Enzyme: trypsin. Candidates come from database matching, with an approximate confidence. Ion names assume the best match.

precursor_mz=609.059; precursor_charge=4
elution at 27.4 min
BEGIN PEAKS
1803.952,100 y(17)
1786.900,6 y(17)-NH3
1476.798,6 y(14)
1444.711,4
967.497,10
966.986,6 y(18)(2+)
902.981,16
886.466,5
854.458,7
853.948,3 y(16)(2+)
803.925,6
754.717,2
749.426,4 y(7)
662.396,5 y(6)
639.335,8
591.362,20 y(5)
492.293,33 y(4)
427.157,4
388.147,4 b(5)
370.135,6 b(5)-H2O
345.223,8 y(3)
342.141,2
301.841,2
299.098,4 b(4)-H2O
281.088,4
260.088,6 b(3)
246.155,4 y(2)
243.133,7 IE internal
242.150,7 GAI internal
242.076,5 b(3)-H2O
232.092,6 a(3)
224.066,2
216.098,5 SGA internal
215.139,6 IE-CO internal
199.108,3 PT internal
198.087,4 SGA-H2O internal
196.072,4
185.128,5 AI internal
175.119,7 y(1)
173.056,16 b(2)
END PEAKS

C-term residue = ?
Arginine (R).

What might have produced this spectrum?
DGSGAIEPTESKRGQGNSAVFVAR, almost certain, 99%

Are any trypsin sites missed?
Yes, 2: after K12 and R13.